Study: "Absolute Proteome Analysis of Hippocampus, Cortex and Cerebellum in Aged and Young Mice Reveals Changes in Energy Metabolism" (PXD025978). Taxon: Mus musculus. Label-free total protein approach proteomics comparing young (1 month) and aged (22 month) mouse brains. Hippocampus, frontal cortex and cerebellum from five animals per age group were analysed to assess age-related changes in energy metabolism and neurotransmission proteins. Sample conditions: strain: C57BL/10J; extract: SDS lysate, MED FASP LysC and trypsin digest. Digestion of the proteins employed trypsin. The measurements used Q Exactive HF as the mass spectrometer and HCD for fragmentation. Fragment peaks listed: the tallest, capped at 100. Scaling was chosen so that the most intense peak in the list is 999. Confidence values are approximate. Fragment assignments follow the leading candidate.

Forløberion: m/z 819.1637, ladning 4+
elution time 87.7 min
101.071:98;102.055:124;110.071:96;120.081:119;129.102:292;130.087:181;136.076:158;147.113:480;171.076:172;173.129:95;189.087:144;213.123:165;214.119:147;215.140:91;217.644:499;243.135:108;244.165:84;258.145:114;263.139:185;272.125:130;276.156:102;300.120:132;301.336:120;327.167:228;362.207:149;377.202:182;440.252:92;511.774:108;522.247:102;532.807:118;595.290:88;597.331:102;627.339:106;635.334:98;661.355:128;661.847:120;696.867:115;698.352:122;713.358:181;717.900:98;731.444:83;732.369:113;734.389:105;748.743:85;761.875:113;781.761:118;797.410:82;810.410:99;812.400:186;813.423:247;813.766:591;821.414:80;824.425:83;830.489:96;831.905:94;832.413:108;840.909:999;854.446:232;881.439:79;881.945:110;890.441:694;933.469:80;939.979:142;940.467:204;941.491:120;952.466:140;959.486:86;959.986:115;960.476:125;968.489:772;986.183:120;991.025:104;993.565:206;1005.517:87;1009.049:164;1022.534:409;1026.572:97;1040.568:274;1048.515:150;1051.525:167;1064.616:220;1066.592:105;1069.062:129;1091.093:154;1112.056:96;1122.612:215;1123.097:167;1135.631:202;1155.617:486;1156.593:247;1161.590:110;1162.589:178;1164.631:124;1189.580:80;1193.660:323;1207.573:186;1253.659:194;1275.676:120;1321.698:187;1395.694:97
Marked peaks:
* 147.113 = y1 +K
* 761.875 = y13++
* 812.400 = y14++ +T
* 840.909 = y15++ +G
* 890.441 = y16++ +V
* 939.979 = y17++ +V
* 968.489 = y18++ +G
* 1112.056 = y21++ +SSI
* 1161.590 = y22++ +V
* 986.183 = y28+++
* 797.410 = y30++++ +TE
* 189.087 = b2 +ST
* 952.466 = b9
* 1051.525 = b10 +V
* 1395.694 = b14
* 698.352 = b14++
* 129.102 = y1-H2O
* 130.087 = y1-NH3
* 831.905 = y15-H2O++
* 881.439 = y16-H2O++
* 959.486 = y18-H2O++
* 171.076 = b2-H2O
* 300.120 = b3-H2O
* 1207.573 = b12-H2O
* 258.145 = internal SIG
* 522.247 = internal PCAHL
* 635.334 = internal PCAHLL
* 101.071 = immonium Q
* 102.055 = immonium E
* 110.071 = immonium H
* 120.081 = immonium F
* 832.413 = y15-H2O++ isotope
* 881.945 = y16-H2O++ isotope
* 959.986 = y18-H2O++ isotope
Proposed sequence: STEPCAHLLVSSIGVVGTAEQNRTHSASFFK
Certainty: highly likely
Error: +0.3 ppm | Bond coverage: 12 of 30